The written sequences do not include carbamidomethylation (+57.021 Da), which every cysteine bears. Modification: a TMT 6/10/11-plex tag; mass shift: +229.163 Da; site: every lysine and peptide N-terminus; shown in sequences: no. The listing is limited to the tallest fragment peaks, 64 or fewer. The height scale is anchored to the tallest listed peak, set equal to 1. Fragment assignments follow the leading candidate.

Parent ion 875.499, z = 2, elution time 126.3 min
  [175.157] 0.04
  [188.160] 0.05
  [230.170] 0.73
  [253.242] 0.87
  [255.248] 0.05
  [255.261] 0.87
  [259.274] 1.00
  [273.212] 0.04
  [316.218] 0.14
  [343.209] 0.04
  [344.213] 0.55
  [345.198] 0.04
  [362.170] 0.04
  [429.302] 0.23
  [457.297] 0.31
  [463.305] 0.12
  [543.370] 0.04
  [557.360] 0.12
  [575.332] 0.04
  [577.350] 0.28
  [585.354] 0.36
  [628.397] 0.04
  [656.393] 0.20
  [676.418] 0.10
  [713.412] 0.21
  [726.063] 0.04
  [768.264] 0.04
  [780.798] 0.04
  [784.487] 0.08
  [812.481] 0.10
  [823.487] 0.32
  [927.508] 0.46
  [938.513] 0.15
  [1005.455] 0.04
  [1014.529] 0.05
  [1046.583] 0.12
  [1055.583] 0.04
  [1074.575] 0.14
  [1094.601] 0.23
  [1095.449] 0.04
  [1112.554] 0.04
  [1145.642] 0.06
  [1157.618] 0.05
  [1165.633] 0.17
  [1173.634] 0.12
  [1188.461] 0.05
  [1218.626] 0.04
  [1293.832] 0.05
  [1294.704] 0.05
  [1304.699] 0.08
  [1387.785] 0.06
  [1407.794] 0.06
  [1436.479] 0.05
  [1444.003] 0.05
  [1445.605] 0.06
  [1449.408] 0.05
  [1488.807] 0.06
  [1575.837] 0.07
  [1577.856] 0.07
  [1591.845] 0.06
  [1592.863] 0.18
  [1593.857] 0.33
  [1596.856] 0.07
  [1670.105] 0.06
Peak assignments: y2+ +KS at 463.305, y3+ +N at 577.350, y4+ +V at 676.418, y5+ +F at 823.487, y6+ +D at 938.513, y8+ +GV at 1094.601, y9+ +A at 1165.633, b1+ +N at 344.213, b2+ +I at 457.297, b3+ +Q at 585.354, b4+ +A at 656.393, b5+ +G at 713.412, b6+ +V at 812.481, b7+ +D at 927.508, b8+ +F at 1074.575, b9+ +V at 1173.634, a1+ at 316.218, a2+ at 429.302, a3+ at 557.360, a4+ at 628.397, a6+ at 784.487, a8+ at 1046.583, a9+ at 1145.642, internal-VDF at 362.170, intact tag at 230.170
Shortlist: {"NIQAGVDFVNKS": "99%"}
Monoisotopic mass: 1748.9827 Da | Share of listed intensity explained: 52% | Cleavages seen: 10 of 11 | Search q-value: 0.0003 | Protein: Malate dehydrogenase (MGAL_10B042068, A0A8B6C2Y2) | Species: Mytilus galloprovincialis | Order not shown by the fragments: K11-S12

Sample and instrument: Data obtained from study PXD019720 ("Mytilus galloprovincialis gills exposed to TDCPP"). Material from Mytilus galloprovincialis was analysed. Proteolysis: trypsin. These spectra were measured on LTQ Orbitrap Elite.